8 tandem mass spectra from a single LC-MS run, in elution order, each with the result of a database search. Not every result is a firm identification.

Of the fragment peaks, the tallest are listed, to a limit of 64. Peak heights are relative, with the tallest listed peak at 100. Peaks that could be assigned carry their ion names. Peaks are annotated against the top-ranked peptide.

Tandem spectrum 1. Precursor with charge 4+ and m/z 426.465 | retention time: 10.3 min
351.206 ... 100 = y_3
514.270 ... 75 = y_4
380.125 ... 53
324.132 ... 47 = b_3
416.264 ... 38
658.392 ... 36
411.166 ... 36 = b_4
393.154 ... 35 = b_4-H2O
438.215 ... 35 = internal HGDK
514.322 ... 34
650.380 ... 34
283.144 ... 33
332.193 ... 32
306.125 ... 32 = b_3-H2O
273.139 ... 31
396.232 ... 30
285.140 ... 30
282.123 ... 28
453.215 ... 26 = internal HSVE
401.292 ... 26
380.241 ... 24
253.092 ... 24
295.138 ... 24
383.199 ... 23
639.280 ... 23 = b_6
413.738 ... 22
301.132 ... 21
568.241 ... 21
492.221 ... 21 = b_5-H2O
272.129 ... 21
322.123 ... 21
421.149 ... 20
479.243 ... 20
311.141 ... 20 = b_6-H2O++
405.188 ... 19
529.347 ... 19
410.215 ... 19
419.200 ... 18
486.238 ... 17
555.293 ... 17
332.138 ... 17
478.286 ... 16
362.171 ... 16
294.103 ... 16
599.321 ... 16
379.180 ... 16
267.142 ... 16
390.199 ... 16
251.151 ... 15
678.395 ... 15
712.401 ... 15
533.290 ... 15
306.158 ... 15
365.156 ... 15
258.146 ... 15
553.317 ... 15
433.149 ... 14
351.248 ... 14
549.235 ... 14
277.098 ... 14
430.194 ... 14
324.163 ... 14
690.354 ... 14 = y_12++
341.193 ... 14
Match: ADHSVEHGDKIYFGK [55%]
Precursor neutral mass: 1701.831 Da
Apparently also in the isolation window: RAEELIHVGQK (3+, m/z 427.25): 332.193 -> y_3, 486.238 -> b_4, 599.321 -> b_5, 712.401 -> b_6

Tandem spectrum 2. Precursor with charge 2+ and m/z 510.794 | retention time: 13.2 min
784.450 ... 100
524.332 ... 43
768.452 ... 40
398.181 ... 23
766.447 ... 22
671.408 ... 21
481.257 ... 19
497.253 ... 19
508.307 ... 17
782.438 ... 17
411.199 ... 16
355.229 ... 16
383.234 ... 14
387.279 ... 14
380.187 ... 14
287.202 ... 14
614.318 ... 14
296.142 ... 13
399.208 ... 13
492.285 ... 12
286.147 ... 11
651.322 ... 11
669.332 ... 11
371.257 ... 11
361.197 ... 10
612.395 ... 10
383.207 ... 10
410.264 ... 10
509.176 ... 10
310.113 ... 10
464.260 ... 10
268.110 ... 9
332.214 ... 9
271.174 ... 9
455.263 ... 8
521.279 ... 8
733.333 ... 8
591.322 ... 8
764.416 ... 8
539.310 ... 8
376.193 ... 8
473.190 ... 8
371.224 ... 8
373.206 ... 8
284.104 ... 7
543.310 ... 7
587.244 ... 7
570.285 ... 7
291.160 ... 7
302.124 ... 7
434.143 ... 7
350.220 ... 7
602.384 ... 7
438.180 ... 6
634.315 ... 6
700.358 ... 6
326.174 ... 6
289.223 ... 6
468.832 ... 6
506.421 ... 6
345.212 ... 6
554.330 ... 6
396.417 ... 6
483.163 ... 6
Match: not identified
Precursor neutral mass: 1019.573 Da

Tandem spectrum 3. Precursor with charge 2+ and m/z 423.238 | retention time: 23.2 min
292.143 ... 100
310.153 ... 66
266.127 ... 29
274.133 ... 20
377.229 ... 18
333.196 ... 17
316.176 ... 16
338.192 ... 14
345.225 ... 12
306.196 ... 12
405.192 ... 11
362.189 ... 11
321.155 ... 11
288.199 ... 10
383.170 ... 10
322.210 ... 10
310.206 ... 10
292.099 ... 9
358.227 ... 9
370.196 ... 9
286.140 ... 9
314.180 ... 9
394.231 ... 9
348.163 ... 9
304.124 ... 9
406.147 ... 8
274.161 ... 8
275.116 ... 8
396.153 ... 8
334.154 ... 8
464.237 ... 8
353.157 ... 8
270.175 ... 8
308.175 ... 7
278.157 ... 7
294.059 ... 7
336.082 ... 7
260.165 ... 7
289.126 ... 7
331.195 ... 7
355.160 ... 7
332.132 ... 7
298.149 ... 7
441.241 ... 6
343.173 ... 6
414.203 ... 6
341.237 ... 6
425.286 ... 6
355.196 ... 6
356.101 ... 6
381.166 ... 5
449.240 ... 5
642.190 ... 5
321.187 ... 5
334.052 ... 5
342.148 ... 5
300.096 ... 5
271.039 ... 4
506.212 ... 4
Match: no confident match
Precursor neutral mass: 844.461 Da

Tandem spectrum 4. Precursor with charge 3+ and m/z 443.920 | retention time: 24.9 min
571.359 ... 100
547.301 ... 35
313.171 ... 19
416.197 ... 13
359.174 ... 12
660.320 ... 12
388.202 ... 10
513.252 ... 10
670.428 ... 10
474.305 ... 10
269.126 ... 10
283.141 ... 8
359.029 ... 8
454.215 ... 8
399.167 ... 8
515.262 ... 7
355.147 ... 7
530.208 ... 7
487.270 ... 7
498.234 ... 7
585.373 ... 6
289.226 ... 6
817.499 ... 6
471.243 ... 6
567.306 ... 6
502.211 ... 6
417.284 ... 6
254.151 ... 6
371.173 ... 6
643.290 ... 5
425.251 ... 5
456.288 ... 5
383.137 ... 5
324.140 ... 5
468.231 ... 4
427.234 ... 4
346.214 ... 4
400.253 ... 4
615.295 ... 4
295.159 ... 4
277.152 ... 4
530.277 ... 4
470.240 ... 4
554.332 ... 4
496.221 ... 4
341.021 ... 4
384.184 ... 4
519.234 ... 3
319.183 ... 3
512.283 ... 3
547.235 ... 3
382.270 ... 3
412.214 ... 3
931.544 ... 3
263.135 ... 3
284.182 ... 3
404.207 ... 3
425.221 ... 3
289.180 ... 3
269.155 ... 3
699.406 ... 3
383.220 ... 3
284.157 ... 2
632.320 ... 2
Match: unidentified
Precursor neutral mass: 1328.738 Da

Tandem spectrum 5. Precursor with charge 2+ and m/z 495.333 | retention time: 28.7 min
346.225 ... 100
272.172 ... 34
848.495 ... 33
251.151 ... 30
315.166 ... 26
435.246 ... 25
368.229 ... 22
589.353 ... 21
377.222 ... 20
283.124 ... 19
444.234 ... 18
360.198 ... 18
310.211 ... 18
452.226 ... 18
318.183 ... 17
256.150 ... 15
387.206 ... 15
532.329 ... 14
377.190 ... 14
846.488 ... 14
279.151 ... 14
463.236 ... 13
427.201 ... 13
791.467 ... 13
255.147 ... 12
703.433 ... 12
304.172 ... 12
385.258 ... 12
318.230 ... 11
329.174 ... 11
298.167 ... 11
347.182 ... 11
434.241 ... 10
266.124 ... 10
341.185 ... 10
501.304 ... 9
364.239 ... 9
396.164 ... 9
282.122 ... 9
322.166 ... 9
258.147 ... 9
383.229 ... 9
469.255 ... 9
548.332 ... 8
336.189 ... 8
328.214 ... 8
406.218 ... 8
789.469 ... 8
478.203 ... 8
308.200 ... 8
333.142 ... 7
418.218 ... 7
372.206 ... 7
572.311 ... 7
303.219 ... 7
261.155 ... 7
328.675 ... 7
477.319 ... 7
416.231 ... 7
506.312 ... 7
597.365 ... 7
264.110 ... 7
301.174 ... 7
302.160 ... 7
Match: not identified
Precursor neutral mass: 988.651 Da

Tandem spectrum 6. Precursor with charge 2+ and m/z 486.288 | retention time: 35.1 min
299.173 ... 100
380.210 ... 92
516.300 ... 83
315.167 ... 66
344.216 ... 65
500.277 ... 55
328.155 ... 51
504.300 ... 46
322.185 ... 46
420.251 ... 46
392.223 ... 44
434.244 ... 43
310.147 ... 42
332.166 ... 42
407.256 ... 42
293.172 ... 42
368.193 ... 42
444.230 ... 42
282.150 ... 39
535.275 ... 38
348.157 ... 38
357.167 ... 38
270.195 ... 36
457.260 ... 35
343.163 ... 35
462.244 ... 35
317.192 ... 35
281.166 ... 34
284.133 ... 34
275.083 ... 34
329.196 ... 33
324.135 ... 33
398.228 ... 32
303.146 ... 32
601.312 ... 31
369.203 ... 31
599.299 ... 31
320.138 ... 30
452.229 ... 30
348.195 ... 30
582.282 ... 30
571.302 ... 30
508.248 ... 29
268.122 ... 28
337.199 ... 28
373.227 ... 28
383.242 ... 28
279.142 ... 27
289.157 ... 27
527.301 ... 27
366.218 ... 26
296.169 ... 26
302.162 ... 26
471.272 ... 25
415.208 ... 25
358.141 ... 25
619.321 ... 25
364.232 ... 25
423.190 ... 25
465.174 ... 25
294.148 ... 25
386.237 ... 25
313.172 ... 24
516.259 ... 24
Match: unidentified
Precursor neutral mass: 970.561 Da

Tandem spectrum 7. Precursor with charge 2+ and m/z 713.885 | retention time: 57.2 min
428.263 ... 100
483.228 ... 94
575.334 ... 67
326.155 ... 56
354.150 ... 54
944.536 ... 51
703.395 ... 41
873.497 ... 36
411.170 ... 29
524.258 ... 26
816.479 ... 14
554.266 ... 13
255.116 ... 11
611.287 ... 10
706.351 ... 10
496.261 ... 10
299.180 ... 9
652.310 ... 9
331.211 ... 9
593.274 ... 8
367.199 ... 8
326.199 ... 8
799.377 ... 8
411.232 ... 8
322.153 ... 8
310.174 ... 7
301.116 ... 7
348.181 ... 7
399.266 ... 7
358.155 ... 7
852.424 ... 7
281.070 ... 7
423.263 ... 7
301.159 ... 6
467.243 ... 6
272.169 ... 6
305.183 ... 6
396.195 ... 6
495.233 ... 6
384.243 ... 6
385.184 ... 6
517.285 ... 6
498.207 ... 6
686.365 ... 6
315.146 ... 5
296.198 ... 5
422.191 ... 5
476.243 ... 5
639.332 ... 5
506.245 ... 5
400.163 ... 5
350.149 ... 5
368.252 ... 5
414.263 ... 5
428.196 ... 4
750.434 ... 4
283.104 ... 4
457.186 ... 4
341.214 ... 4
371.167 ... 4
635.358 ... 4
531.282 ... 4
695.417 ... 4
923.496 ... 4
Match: no reliable match
Precursor neutral mass: 1425.755 Da

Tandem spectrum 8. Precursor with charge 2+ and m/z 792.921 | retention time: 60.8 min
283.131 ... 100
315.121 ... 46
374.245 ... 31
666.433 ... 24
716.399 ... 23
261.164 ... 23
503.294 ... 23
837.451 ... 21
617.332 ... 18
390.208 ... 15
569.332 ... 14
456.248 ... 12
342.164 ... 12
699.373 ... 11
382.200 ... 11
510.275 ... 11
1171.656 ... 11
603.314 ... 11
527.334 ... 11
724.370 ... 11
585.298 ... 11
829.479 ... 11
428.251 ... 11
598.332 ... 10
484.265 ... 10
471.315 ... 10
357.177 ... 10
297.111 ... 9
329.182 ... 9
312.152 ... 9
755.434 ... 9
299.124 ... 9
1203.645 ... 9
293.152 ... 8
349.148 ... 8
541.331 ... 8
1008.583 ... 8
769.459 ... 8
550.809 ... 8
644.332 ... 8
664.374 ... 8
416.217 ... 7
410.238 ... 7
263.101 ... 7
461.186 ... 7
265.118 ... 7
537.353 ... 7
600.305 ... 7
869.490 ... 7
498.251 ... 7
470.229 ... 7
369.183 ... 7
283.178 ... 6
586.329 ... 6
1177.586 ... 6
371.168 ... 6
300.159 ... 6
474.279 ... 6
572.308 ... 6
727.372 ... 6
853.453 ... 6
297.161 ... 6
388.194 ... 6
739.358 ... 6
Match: no peptide assigned
Precursor neutral mass: 1583.827 Da

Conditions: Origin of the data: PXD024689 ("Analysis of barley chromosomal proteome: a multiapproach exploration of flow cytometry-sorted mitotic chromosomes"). Origin (species): Hordeum vulgare. The sample: strain: Morex. Digest: trypsin. The mass spectrometer was maXis.